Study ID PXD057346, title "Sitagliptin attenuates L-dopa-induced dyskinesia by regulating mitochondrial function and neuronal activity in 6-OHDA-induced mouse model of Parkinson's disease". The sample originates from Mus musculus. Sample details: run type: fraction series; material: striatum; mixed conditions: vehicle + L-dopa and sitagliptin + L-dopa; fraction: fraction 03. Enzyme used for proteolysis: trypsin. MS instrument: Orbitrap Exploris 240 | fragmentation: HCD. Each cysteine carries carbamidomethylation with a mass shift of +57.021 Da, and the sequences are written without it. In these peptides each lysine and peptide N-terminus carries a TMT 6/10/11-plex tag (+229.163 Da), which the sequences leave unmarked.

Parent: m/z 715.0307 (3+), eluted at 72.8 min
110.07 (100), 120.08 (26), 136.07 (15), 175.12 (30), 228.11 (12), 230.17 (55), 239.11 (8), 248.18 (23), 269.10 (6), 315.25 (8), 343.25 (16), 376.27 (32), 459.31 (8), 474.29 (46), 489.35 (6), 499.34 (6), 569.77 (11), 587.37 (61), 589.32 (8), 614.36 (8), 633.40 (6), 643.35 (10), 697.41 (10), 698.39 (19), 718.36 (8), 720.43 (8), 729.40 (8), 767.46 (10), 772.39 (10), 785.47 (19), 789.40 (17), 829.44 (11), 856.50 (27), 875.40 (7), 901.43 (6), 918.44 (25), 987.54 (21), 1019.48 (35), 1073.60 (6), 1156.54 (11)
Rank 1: IMLPTAMHTEAEDVSLR
How sure: confident
PTMs: only the fixed ones | Elemental formula: C89[13C]4H156N23[15N]O29S2 | Explained intensity: 69% | Cleavages seen: 12 of 16 | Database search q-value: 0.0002 | Measured neutral mass: 2142.070 Da | Order not shown by the fragments: P4-T5, D13-L16
Peaks accounted for:
110.07 immonium H
175.12 y1
230.17 tag ion
239.11 int HT
269.10 int MH
315.25 a1
343.25 b1
474.29 b2
569.77 y10-18(2+)
587.37 b3
589.32 y5
718.36 y6
767.46 b5-18
785.47 b5
789.40 y7
856.50 b6
918.44 y8
987.54 b7
1019.48 y9
1156.54 y10